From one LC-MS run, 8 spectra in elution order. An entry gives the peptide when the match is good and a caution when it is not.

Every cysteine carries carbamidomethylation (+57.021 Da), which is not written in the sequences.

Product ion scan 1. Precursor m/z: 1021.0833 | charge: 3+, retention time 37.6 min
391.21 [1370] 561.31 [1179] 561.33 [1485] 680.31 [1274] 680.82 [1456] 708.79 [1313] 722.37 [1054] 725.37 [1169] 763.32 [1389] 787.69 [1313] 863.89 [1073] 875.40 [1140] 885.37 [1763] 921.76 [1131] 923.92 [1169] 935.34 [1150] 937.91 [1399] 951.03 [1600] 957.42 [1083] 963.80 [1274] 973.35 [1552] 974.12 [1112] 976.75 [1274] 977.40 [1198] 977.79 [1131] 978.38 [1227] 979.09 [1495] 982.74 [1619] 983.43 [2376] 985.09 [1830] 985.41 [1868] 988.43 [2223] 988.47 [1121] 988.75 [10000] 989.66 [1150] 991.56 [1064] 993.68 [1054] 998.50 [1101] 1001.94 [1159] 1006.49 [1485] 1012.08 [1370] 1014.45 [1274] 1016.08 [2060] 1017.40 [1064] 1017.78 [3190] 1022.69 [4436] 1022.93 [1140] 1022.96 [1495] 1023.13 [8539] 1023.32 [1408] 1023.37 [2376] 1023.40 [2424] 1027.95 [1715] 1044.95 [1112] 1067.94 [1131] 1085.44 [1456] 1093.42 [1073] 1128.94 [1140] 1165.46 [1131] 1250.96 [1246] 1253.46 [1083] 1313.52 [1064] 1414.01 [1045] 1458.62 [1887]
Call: IPNHVFEIDEDCEKDEDS(+79.97)SSLCSQK (15%); else IPNHVFEIDEDCEKDEDSS(+79.97)SLCSQK (15%); else IPNHVFEIDEDCEKDEDSSS(+79.97)LCSQK (15%); else IPNHVFEIDEDCEKDEDSSSLCS(+79.97)QK (10%); else another sequence or form (45%)
Fragment matches for the first candidate:
391.21 [1370](?) 561.31 [1179](b5+) 561.33 [1485](?) 680.31 [1274](?) 680.82 [1456](?) 708.79 [1313](?) 722.37 [1054](?) 725.37 [1169](?) 763.32 [1389](?) 787.69 [1313](?) 863.89 [1073](b14++) 875.40 [1140](?) 885.37 [1763](?) 921.76 [1131](?) 923.92 [1169](?) 935.34 [1150](?) 937.91 [1399](?) 951.03 [1600](y23+++) 957.42 [1083](?) 963.80 [1274](?) 973.35 [1552](?) 974.12 [1112](?) 976.75 [1274](?) 977.40 [1198](b16-NH3++) 977.79 [1131](?) 978.38 [1227](?) 979.09 [1495](?) 982.74 [1619](?) 983.43 [2376](?) 985.09 [1830](?) 985.41 [1868](?) 988.43 [2223](precursor-H3PO4+++) 988.47 [1121](?) 988.75 [10000](?) 989.66 [1150](?) 991.56 [1064](?) 993.68 [1054](?) 998.50 [1101](?) 1001.94 [1159](?) 1006.49 [1485](?) 1012.08 [1370](?) 1014.45 [1274](?) 1016.08 [2060](?) 1017.40 [1064](?) 1017.78 [3190](?) 1022.69 [4436](?) 1022.93 [1140](?) 1022.96 [1495](?) 1023.13 [8539](?) 1023.32 [1408](?) 1023.37 [2376](?) 1023.40 [2424](?) 1027.95 [1715](?) 1044.95 [1112](?) 1067.94 [1131](?) 1085.44 [1456](?) 1093.42 [1073](?) 1128.94 [1140](?) 1165.46 [1131](?) 1250.96 [1246](y20++) 1253.46 [1083](?) 1313.52 [1064](?) 1414.01 [1045](?) 1458.62 [1887](?)

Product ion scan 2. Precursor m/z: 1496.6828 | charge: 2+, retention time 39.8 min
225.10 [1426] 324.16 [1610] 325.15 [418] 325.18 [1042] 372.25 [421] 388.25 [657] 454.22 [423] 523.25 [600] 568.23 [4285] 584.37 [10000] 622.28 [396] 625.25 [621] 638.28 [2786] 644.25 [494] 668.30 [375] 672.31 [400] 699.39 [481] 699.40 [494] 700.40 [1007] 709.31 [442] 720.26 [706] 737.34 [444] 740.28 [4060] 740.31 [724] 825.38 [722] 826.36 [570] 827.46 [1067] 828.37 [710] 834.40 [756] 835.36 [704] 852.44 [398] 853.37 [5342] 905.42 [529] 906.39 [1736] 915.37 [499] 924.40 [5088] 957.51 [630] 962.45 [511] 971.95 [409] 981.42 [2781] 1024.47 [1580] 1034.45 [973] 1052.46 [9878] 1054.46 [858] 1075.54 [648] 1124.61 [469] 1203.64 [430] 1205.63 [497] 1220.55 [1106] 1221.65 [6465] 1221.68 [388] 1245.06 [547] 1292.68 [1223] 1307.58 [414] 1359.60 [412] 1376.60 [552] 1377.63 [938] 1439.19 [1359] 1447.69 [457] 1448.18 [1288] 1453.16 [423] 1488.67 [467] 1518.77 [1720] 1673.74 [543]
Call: SHVEDGDIAGAPASS(+79.97)PEAPPAEQDPVQLK (95%)
Intensity explained: 79%
Fragment matches:
225.10 [1426](b2+) 324.16 [1610](b3+) 325.15 [418](?) 325.18 [1042](?) 372.25 [421](?) 388.25 [657](y3+) 454.22 [423](?) 523.25 [600](?) 568.23 [4285](b5+) 584.37 [10000](y5+) 622.28 [396](?) 625.25 [621](b6+) 638.28 [2786](int. PPAEQD) 644.25 [494](?) 668.30 [375](?) 672.31 [400](?) 699.39 [481](?) 699.40 [494](y6+) 700.40 [1007](?) 709.31 [442](?) 720.26 [706](?) 737.34 [444](b16-H3PO4++) 740.28 [4060](b7+) 740.31 [724](?) 825.38 [722](a8+) 826.36 [570](?) 827.46 [1067](y7+) 828.37 [710](?) 834.40 [756](y15-H2O++) 835.36 [704](b8-H2O+) 852.44 [398](?) 853.37 [5342](b8+) 905.42 [529](?) 906.39 [1736](b9-H2O+) 915.37 [499](?) 924.40 [5088](b9+) 957.51 [630](?) 962.45 [511](?) 971.95 [409](?) 981.42 [2781](b10+) 1024.47 [1580](a11+) 1034.45 [973](b11-H2O+) 1052.46 [9878](b11+) 1054.46 [858](?) 1075.54 [648](?) 1124.61 [469](?) 1203.64 [430](y11-H2O+) 1205.63 [497](?) 1220.55 [1106](b13+) 1221.65 [6465](y11+) 1221.68 [388](?) 1245.06 [547](?) 1292.68 [1223](y12+) 1307.58 [414](b14+) 1359.60 [412](?) 1376.60 [552](b15-H3PO4+) 1377.63 [938](?) 1439.19 [1359](?) 1447.69 [457](precursor-H3PO4++) 1448.18 [1288](precursor-H3PO4++ isotope) 1453.16 [423](y28++) 1488.67 [467](?) 1518.77 [1720](y14+) 1673.74 [543](b18-H3PO4+)

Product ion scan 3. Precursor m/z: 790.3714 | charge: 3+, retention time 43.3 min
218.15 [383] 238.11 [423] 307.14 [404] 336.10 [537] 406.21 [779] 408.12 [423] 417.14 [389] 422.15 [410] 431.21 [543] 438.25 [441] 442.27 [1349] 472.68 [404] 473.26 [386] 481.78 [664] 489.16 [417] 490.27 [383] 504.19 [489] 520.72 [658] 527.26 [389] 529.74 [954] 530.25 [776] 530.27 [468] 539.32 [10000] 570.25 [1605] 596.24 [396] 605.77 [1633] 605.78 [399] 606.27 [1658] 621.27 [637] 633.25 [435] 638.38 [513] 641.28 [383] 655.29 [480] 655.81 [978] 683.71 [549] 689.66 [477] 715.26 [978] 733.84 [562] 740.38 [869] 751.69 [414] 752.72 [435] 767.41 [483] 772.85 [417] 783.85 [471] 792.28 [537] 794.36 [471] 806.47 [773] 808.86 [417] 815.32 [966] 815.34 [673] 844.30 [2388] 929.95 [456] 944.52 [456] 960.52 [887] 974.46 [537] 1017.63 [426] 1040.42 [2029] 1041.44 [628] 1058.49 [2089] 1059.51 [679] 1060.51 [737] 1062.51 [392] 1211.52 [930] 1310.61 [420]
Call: M(+15.99)PDEPEEPVVAVSS(+79.97)PAVPPPTK (85%); else M(+15.99)PDEPEEPVVAVS(+79.97)SPAVPPPTK (5%)
Intensity explained: 38%
Fragment matches for the first candidate:
218.15 [383](?) 238.11 [423](?) 307.14 [404](?) 336.10 [537](?) 406.21 [779](?) 408.12 [423](?) 417.14 [389](?) 422.15 [410](?) 431.21 [543](?) 438.25 [441](y9-H3PO4++) 442.27 [1349](y4+) 472.68 [404](?) 473.26 [386](?) 481.78 [664](y10-H3PO4++) 489.16 [417](b4+) 490.27 [383](?) 504.19 [489](?) 520.72 [658](?) 527.26 [389](?) 529.74 [954](?) 530.25 [776](?) 530.27 [468](?) 539.32 [10000](y5+) 570.25 [1605](?) 596.24 [396](?) 605.77 [1633](?) 605.78 [399](?) 606.27 [1658](?) 621.27 [637](?) 633.25 [435](?) 638.38 [513](y6+) 641.28 [383](?) 655.29 [480](?) 655.81 [978](?) 683.71 [549](?) 689.66 [477](?) 715.26 [978](b6+) 733.84 [562](?) 740.38 [869](?) 751.69 [414](?) 752.72 [435](?) 767.41 [483](?) 772.85 [417](?) 783.85 [471](?) 792.28 [537](?) 794.36 [471](?) 806.47 [773](y8+) 808.86 [417](?) 815.32 [966](?) 815.34 [673](?) 844.30 [2388](b7+) 929.95 [456](?) 944.52 [456](?) 960.52 [887](?) 974.46 [537](?) 1017.63 [426](?) 1040.42 [2029](b9+) 1041.44 [628](?) 1058.49 [2089](?) 1059.51 [679](?) 1060.51 [737](y10+) 1062.51 [392](?) 1211.52 [930](?) 1310.61 [420](?)

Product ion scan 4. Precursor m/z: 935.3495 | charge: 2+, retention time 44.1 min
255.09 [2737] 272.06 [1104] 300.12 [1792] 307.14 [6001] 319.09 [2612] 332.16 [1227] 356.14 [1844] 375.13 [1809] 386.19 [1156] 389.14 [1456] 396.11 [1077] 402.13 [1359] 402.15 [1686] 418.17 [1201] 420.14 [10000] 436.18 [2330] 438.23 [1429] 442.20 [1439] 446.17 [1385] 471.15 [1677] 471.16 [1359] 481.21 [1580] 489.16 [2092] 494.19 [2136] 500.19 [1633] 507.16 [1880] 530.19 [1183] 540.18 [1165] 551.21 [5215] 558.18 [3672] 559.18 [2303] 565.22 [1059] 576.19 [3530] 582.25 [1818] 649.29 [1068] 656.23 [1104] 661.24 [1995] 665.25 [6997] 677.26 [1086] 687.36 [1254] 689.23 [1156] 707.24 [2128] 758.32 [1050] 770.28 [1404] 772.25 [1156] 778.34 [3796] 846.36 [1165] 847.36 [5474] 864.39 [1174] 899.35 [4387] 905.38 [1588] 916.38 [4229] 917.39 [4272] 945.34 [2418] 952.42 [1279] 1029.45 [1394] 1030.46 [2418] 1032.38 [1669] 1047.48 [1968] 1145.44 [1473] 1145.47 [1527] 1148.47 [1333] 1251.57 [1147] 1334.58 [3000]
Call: (+42.01)-M(+15.99)ETSSMLSS(+79.97)LNDECK (90%); else (+42.01)-M(+15.99)ETSSMLS(+79.97)SLNDECK (5%)
Intensity explained: 48%
Fragment matches for the first candidate:
255.09 [2737](b2-CH4SO+) 272.06 [1104](?) 300.12 [1792](?) 307.14 [6001](y2+) 319.09 [2612](b2+) 332.16 [1227](int. SML) 356.14 [1844](?) 375.13 [1809](?) 386.19 [1156](?) 389.14 [1456](?) 396.11 [1077](?) 402.13 [1359](b3-H2O+) 402.15 [1686](?) 418.17 [1201](y3-H2O+) 420.14 [10000](b3+) 436.18 [2330](y3+) 438.23 [1429](?) 442.20 [1439](?) 446.17 [1385](?) 471.15 [1677](?) 471.16 [1359](?) 481.21 [1580](?) 489.16 [2092](b4-H2O+) 494.19 [2136](?) 500.19 [1633](?) 507.16 [1880](b4+) 530.19 [1183](?) 540.18 [1165](?) 551.21 [5215](y4+) 558.18 [3672](?) 559.18 [2303](?) 565.22 [1059](?) 576.19 [3530](b5-H2O+) 582.25 [1818](?) 649.29 [1068](?) 656.23 [1104](?) 661.24 [1995](b6-CH4SO+) 665.25 [6997](y5+) 677.26 [1086](?) 687.36 [1254](?) 689.23 [1156](?) 707.24 [2128](b6-H2O+) 758.32 [1050](?) 770.28 [1404](?) 772.25 [1156](?) 778.34 [3796](y6+) 846.36 [1165](?) 847.36 [5474](y7-H3PO4+) 864.39 [1174](?) 899.35 [4387](?) 905.38 [1588](?) 916.38 [4229](?) 917.39 [4272](?) 945.34 [2418](y7+) 952.42 [1279](?) 1029.45 [1394](?) 1030.46 [2418](?) 1032.38 [1669](y8+) 1047.48 [1968](y9-H3PO4+) 1145.44 [1473](y9+) 1145.47 [1527](?) 1148.47 [1333](?) 1251.57 [1147](?) 1334.58 [3000](?)

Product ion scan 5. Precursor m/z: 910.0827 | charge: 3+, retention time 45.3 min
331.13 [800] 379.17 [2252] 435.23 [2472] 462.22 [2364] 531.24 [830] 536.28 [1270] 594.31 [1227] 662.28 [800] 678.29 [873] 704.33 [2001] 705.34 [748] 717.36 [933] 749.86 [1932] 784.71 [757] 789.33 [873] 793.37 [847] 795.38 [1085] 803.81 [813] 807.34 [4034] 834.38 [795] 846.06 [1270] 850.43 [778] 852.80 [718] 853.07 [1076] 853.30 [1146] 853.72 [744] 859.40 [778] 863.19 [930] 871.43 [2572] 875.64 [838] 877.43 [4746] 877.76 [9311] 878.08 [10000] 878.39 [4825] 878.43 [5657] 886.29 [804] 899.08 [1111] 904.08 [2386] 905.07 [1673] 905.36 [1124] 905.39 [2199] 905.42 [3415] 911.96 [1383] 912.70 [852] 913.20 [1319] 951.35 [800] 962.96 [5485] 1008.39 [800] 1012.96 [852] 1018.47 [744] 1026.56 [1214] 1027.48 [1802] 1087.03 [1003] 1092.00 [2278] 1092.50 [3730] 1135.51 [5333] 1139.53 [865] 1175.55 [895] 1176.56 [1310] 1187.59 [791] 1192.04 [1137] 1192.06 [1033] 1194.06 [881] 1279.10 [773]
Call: GPSHPLDLGTSS(+79.97)PNTSQIHWTPYR (45%); else GPSHPLDLGTS(+79.97)SPNTSQIHWTPYR (15%); else GPSHPLDLGTSSPNT(+79.97)SQIHWTPYR (15%); else GPSHPLDLGTSSPNTS(+79.97)QIHWTPYR (5%); else another sequence or form (20%)
Fragment matches for the first candidate:
331.13 [800](?) 379.17 [2252](b4+) 435.23 [2472](y3+) 462.22 [2364](?) 531.24 [830](?) 536.28 [1270](y4+) 594.31 [1227](y9++) 662.28 [800](?) 678.29 [873](?) 704.33 [2001](b7+) 705.34 [748](y5-NH3+) 717.36 [933](?) 749.86 [1932](?) 784.71 [757](?) 789.33 [873](?) 793.37 [847](?) 795.38 [1085](?) 803.81 [813](?) 807.34 [4034](?) 834.38 [795](?) 846.06 [1270](?) 850.43 [778](?) 852.80 [718](?) 853.07 [1076](?) 853.30 [1146](?) 853.72 [744](?) 859.40 [778](y6+) 863.19 [930](?) 871.43 [2572](?) 875.64 [838](?) 877.43 [4746](precursor-H3PO4+++) 877.76 [9311](precursor-H3PO4+++ isotope) 878.08 [10000](?) 878.39 [4825](?) 878.43 [5657](?) 886.29 [804](?) 899.08 [1111](?) 904.08 [2386](precursor-H2O+++) 905.07 [1673](?) 905.36 [1124](?) 905.39 [2199](?) 905.42 [3415](?) 911.96 [1383](?) 912.70 [852](?) 913.20 [1319](?) 951.35 [800](?) 962.96 [5485](?) 1008.39 [800](?) 1012.96 [852](y17++) 1018.47 [744](?) 1026.56 [1214](?) 1027.48 [1802](?) 1087.03 [1003](?) 1092.00 [2278](?) 1092.50 [3730](?) 1135.51 [5333](?) 1139.53 [865](?) 1175.55 [895](y20++) 1176.56 [1310](?) 1187.59 [791](y9+) 1192.04 [1137](?) 1192.06 [1033](?) 1194.06 [881](?) 1279.10 [773](y22-NH3++)

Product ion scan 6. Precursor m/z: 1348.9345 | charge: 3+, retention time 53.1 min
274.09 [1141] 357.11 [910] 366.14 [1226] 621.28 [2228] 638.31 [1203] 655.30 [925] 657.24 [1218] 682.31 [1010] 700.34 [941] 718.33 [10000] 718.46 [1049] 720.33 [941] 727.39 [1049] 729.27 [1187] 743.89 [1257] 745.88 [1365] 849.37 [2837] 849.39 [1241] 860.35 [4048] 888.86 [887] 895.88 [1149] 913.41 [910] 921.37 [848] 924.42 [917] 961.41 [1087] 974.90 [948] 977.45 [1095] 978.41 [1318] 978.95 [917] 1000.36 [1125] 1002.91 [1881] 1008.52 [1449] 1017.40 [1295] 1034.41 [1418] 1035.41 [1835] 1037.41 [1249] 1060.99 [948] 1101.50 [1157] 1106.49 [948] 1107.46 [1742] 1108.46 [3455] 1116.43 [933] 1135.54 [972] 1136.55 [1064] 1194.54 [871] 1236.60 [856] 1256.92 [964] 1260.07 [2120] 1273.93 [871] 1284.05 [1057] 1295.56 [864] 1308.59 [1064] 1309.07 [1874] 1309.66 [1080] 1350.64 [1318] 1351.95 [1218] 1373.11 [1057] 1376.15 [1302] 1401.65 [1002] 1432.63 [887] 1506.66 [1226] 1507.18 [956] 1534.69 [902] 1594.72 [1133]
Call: NQMGDSNISSPGLQPSTQLSNLGSTET(+79.97)LEEMPSGSQDK (55%); else NQMGDSNISSPGLQPSTQLSNLGS(+79.97)TETLEEMPSGSQDK (15%); else NQMGDSNISSPGLQPSTQLSNLGST(+79.97)ETLEEMPSGSQDK (10%); else another sequence or form (20%)
Fragment matches for the first candidate:
274.09 [1141](?) 357.11 [910](?) 366.14 [1226](?) 621.28 [2228](y6+) 638.31 [1203](?) 655.30 [925](?) 657.24 [1218](?) 682.31 [1010](?) 700.34 [941](?) 718.33 [10000](y7+) 718.46 [1049](?) 720.33 [941](?) 727.39 [1049](?) 729.27 [1187](b7-H2O+) 743.89 [1257](?) 745.88 [1365](?) 849.37 [2837](y8+) 849.39 [1241](?) 860.35 [4048](b8+) 888.86 [887](?) 895.88 [1149](?) 913.41 [910](?) 921.37 [848](?) 924.42 [917](?) 961.41 [1087](y9-NH3+) 974.90 [948](?) 977.45 [1095](?) 978.41 [1318](y9+) 978.95 [917](?) 1000.36 [1125](?) 1002.91 [1881](?) 1008.52 [1449](?) 1017.40 [1295](b10-NH3+) 1034.41 [1418](b10+) 1035.41 [1835](b10+ isotope) 1037.41 [1249](?) 1060.99 [948](?) 1101.50 [1157](?) 1106.49 [948](?) 1107.46 [1742](y10+) 1108.46 [3455](?) 1116.43 [933](?) 1135.54 [972](?) 1136.55 [1064](?) 1194.54 [871](?) 1236.60 [856](?) 1256.92 [964](?) 1260.07 [2120](?) 1273.93 [871](?) 1284.05 [1057](?) 1295.56 [864](?) 1308.59 [1064](y24++) 1309.07 [1874](?) 1309.66 [1080](?) 1350.64 [1318](?) 1351.95 [1218](?) 1373.11 [1057](?) 1376.15 [1302](?) 1401.65 [1002](?) 1432.63 [887](y13-H3PO4+) 1506.66 [1226](?) 1507.18 [956](?) 1534.69 [902](?) 1594.72 [1133](?)

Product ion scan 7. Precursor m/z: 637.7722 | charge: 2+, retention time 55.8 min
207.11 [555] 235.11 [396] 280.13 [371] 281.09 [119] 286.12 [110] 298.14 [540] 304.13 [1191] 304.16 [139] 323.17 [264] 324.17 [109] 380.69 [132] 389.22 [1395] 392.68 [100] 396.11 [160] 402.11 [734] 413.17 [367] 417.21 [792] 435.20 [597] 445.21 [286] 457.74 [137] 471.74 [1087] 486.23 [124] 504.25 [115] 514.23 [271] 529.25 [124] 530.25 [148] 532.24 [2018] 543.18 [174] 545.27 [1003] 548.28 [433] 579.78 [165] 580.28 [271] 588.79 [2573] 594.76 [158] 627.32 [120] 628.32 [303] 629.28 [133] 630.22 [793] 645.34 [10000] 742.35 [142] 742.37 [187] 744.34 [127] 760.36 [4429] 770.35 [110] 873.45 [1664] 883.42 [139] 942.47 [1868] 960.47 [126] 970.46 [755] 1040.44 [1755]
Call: SFS(+79.97)LDPLMER (99%)
Intensity explained: 84%
Fragment matches:
207.11 [555](a2+) 235.11 [396](b2+) 280.13 [371](?) 281.09 [119](int. S(+79.97)L) 286.12 [110](?) 298.14 [540](?) 304.13 [1191](b3-H3PO4+) 304.16 [139](y2+) 323.17 [264](y5++) 324.17 [109](?) 380.69 [132](y6++) 389.22 [1395](?) 392.68 [100](?) 396.11 [160](int. S(+79.97)LD) 402.11 [734](b3+) 413.17 [367](?) 417.21 [792](b4-H3PO4+) 435.20 [597](y3+) 445.21 [286](?) 457.74 [137](?) 471.74 [1087](y8-H3PO4++) 486.23 [124](?) 504.25 [115](?) 514.23 [271](?) 529.25 [124](?) 530.25 [148](?) 532.24 [2018](b5-H3PO4+) 543.18 [174](?) 545.27 [1003](y9-H3PO4++) 548.28 [433](y4+) 579.78 [165](?) 580.28 [271](?) 588.79 [2573](precursor-H3PO4++) 594.76 [158](?) 627.32 [120](y5-H2O+) 628.32 [303](y5-NH3+) 629.28 [133](b6-H3PO4+) 630.22 [793](b5+) 645.34 [10000](y5+) 742.35 [142](y6-H2O+) 742.37 [187](b7-H3PO4+) 744.34 [127](?) 760.36 [4429](y6+) 770.35 [110](?) 873.45 [1664](y7+) 883.42 [139](?) 942.47 [1868](y8-H3PO4+) 960.47 [126](?) 970.46 [755](?) 1040.44 [1755](y8+)

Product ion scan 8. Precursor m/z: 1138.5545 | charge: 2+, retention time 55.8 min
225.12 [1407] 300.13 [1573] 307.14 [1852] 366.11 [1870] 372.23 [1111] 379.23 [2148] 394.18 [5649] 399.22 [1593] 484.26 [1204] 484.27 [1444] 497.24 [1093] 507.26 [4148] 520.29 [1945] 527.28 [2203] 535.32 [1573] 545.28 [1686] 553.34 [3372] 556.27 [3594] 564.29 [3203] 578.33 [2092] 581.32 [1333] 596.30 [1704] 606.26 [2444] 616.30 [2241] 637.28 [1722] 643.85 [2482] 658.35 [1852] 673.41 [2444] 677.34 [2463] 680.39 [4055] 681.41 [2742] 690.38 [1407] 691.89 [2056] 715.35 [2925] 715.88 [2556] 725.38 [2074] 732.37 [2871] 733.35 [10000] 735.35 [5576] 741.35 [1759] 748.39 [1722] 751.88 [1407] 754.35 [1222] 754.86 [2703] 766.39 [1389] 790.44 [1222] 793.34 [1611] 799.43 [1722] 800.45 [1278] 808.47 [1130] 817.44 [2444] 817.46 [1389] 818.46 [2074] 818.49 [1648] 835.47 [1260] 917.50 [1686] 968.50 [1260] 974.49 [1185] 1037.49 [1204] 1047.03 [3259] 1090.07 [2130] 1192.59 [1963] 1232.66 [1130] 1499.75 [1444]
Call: LSPTSLVHPVMS(+79.97)TLPELSCK (30%); else LSPTS(+79.97)LVHPVMSTLPELSCK (25%); else LS(+79.97)PTSLVHPVMSTLPELSCK (20%); else LSPTSLVHPVMST(+79.97)LPELSCK (10%); else another sequence or form (15%)
Fragment matches for the first candidate:
225.12 [1407](?) 300.13 [1573](?) 307.14 [1852](y2+) 366.11 [1870](?) 372.23 [1111](?) 379.23 [2148](?) 394.18 [5649](y3+) 399.22 [1593](b4+) 484.26 [1204](?) 484.27 [1444](?) 497.24 [1093](?) 507.26 [4148](y4+) 520.29 [1945](?) 527.28 [2203](?) 535.32 [1573](?) 545.28 [1686](?) 553.34 [3372](?) 556.27 [3594](?) 564.29 [3203](?) 578.33 [2092](?) 581.32 [1333](b6-H2O+) 596.30 [1704](?) 606.26 [2444](?) 616.30 [2241](?) 637.28 [1722](?) 643.85 [2482](?) 658.35 [1852](?) 673.41 [2444](?) 677.34 [2463](?) 680.39 [4055](b7-H2O+) 681.41 [2742](?) 690.38 [1407](?) 691.89 [2056](?) 715.35 [2925](y6-H2O+) 715.88 [2556](?) 725.38 [2074](?) 732.37 [2871](?) 733.35 [10000](y6+) 735.35 [5576](?) 741.35 [1759](?) 748.39 [1722](?) 751.88 [1407](?) 754.35 [1222](?) 754.86 [2703](?) 766.39 [1389](?) 790.44 [1222](?) 793.34 [1611](?) 799.43 [1722](?) 800.45 [1278](?) 808.47 [1130](?) 817.44 [2444](?) 817.46 [1389](b8-H2O+) 818.46 [2074](?) 818.49 [1648](?) 835.47 [1260](b8+) 917.50 [1686](?) 968.50 [1260](?) 974.49 [1185](?) 1037.49 [1204](?) 1047.03 [3259](?) 1090.07 [2130](?) 1192.59 [1963](?) 1232.66 [1130](?) 1499.75 [1444](?)

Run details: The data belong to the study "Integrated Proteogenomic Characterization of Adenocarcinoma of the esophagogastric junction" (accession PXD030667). The biological source of the sample is Homo sapiens. The digestion used trypsin. Measured on autoflex.